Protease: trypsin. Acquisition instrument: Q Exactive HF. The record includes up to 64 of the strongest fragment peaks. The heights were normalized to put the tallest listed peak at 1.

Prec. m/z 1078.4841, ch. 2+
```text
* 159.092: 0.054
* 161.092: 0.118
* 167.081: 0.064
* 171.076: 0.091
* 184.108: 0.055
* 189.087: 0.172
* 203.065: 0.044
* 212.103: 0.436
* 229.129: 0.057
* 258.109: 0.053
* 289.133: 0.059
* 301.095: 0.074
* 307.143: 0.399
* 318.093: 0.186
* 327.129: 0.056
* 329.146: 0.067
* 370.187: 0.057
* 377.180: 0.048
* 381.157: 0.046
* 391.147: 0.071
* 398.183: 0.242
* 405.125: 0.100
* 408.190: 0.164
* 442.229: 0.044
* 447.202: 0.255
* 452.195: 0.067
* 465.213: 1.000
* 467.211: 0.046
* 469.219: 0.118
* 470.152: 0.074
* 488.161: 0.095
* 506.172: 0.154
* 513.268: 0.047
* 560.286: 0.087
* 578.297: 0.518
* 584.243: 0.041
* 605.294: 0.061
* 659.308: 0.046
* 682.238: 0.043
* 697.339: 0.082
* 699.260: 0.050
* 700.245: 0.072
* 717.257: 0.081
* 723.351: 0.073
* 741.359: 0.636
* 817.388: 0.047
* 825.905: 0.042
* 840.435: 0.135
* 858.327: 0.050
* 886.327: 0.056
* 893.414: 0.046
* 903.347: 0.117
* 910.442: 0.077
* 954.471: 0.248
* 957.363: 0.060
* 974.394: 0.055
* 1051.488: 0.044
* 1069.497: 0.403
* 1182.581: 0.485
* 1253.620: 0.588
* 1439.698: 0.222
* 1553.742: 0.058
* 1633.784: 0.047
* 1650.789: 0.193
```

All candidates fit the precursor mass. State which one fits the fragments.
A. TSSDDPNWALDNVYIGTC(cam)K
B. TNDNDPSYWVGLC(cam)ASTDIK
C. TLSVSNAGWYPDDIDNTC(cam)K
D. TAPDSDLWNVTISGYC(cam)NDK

A fits best. Totals of matched b and y ions: 18 for A, 0 for B, 2 for C and 0 for D.

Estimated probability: 99%
Ions assigned:
- y2 +C(cam)K, 307.143
- y3 +T, 408.190
- y4 +G, 465.213
- y5 +I, 578.297
- y6 +Y, 741.359
- y7 +V, 840.435
- y8 +N, 954.471
- y9 +D, 1069.497
- y10 +L, 1182.581
- y11 +A, 1253.620
- y12 +W, 1439.698
- y13 +N, 1553.742
- y14 +P, 1650.789
- y14^2, 825.905
- b2 +TS, 189.087
- b4 +SD, 391.147
- b5 +D, 506.172
- b8 +PNW, 903.347
- y2-H2O, 289.133
- y4-H2O, 447.202
- y5-H2O, 560.286
- y6-H2O, 723.351
- y9-H2O, 1051.488
- y14-NH3^2, 817.388
- b2-H2O, 171.076
- b3-H2O, 258.109
- b5-H2O, 488.161
- b7-H2O, 699.260
- b7-NH3, 700.245
- b8-NH3, 886.327
- b9-NH3, 957.363
- a2, 161.092
- internal-PN-CO, 184.108
- internal-SD, 203.065
- internal-PN, 212.103
- internal-SDD, 318.093
- internal-DPN, 327.129
- internal-DNV, 329.146
- internal-NVY, 377.180
- internal-PNW, 398.183
- internal-SSDD, 405.125
- internal-LDNV, 442.229
- internal-PNWA, 469.219
- immonium W, 159.092